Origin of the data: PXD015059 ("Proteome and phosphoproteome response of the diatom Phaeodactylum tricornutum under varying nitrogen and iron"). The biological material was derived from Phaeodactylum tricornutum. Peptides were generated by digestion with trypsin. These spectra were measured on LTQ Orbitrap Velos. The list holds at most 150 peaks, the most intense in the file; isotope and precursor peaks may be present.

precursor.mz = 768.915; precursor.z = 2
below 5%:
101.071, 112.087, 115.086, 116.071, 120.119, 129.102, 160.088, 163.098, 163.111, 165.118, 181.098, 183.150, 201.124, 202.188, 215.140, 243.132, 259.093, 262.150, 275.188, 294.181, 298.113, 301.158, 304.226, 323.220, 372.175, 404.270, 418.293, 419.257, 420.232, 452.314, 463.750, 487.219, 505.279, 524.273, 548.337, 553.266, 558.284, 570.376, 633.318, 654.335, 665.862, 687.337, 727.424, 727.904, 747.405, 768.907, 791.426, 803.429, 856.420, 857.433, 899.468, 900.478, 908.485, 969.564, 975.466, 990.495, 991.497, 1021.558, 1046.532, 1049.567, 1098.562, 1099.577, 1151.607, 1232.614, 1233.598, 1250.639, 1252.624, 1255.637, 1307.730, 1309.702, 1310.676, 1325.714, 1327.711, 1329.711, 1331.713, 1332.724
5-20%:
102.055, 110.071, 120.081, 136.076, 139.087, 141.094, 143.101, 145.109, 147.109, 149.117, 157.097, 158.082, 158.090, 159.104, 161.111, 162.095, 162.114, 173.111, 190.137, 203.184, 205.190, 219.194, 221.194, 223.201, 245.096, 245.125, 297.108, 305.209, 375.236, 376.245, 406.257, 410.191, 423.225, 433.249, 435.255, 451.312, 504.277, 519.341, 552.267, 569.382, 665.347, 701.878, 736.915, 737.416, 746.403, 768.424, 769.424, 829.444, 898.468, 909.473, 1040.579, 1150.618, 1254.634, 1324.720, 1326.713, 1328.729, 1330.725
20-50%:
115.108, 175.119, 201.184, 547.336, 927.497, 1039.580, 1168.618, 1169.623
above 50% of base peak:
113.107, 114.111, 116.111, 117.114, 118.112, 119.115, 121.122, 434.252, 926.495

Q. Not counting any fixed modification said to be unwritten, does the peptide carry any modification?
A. Yes. Mods: an iTRAQ 8-plex tag on the N-terminus and oxidation on M4.

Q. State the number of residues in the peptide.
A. 10 amino acid residues.

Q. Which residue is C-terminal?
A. R, arginine.

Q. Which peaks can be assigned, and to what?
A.
  175.119 y1
  262.150 y2
  375.236 y3
  504.277 y4
  633.318 y5
  746.403 y6
  990.495 y8
  434.252 b1
  547.336 b2
  791.426 b4
  158.090 y1-17
  245.125 y2-17
  829.444 y7-64
  926.495 y8-64
  1039.580 y9-64
  727.424 b4-64
  406.257 a1
  519.341 a2
  736.915 parent-64^2
  372.175 LEE internal
  487.219 PM[Oxidation]LE internal
  102.055 Imm-E
  112.087 Imm-R-17
  113.107 reporter
  114.111 reporter
  115.108 reporter
  116.111 reporter
  117.114 reporter
  118.112 reporter
  119.115 reporter
  120.119 reporter
  121.122 reporter
  435.255 b1 13C
  505.279 y4 13C
  548.337 b2 13C
  737.416 parent-64^2 13C
  747.405 y6 13C
  927.497 y8-64 13C
  991.497 y8 13C
  1040.579 y9-64 13C

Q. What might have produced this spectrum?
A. [iTRAQ8plex]-EIPM[Oxidation]LEEISR (99%)

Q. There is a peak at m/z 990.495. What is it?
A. At m/z 990.495 the ion is y8, which denotes the last 8 residues (PMLEEISR), charge 1+.